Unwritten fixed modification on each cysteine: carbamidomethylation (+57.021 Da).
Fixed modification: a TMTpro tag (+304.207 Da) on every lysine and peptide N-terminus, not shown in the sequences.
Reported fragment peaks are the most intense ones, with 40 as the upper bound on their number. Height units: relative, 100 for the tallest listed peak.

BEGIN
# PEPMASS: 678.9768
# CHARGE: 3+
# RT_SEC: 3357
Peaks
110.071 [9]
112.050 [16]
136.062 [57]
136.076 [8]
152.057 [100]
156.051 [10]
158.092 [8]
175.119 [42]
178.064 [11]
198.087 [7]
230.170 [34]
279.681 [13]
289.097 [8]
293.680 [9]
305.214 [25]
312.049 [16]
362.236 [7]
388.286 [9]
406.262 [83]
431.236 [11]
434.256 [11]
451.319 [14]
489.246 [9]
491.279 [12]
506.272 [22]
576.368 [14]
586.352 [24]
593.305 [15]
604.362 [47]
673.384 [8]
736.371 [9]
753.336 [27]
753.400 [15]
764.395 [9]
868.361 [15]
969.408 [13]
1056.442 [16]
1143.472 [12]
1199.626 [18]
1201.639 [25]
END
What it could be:
  TPTCQSSTDCSPYAR | almost certain
Modifications: only the fixed ones | Explained intensity: 49% | Bonds covered: 11 of 14 | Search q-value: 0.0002 | Protein's organism: Homo sapiens | Neutral mass: 2033.909 Da
Matched peaks: b1 at 406.26 | b3 at 604.36 | y1 at 175.12 | y6 at 753.34 | tag ion at 305.21 | b3-H2O at 586.35 | y4 at 506.27 | y9 at 1056.44 | y7 at 868.36 | y5 at 593.31 | a3 at 576.37 | y8 at 969.41 | y10 at 1143.47 | b4 at 764.40 | y4-NH3 at 489.25 | y1-NH3 at 158.09 | internal CQ at 289.10 | imm Y at 136.08

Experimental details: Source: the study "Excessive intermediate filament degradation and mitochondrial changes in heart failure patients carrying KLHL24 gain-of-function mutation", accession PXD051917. The sample was obtained from Homo sapiens. Cardiomyocytes were lysed in SDS, reduced, alkylated, digested with trypsin, labelled with TMTpro, pooled and split into 20 high-pH fractions. FFPE heart tissue was digested label-free. Both were run on nanoLC C18 with Orbitrap Exploris 480 DDA. Protein cleavage by trypsin. How were the spectra acquired? On Orbitrap Exploris 480, using HCD.